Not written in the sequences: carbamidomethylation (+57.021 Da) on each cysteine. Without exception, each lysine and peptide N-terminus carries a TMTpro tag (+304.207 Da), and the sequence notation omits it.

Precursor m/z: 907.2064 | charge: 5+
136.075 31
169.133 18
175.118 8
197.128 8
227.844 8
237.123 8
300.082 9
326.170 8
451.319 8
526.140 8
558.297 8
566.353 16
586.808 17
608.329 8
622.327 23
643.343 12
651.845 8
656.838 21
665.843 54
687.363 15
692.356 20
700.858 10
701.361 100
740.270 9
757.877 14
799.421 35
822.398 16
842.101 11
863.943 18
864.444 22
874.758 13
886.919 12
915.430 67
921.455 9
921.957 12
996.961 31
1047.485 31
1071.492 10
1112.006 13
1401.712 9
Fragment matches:
| m/z | ion |
|---|---|
| 175.118 | y1 |
| 643.343 | y8++ |
| 700.858 | y9++ |
| 757.877 | y10++ |
| 822.398 | y11++ |
| 886.919 | y12++ |
| 915.430 | y13++ |
| 996.961 | y14++ |
| 1047.485 | y15++ |
| 1112.006 | y16++ |
| 558.297 | b8++ |
| 586.808 | b9++ |
| 622.327 | b10++ |
| 665.843 | b11++ |
| 1401.712 | b12 |
| 701.361 | b12++ |
| 799.421 | b14++ |
| 863.943 | b15++ |
| 921.455 | b16++ |
| 656.838 | b11-H2O++ |
| 692.356 | b12-H2O++ |
| 169.133 | internal-PV-CO |
| 197.128 | internal-PV |
| 326.170 | internal-PVE |
| 136.075 | imm(Y) |
| 864.444 | b15++ isotope |
| 921.957 | b16++ isotope |
Best candidate: REPGGWGAGASAPVEDDS(ph)DAETYGEENDEQGNYSKR [fairly confident] / REPGGWGAGASAPVEDDSDAET(ph)YGEENDEQGNYSKR [doubtful]
Mods: phosphorylation on S18
Error: -0.3 ppm
Bonds covered: 18 of 35
Protein match: Cell death regulator Aven (AVEN, Q9NQS1)
Taxon: Homo sapiens
Neutral mass: 4530.996 Da

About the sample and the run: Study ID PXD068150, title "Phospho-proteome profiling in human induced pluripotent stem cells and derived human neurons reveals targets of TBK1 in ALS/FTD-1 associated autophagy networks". The analysed material came from Homo sapiens. For digestion, trypsin was used. Peptides were fragmented with HCD.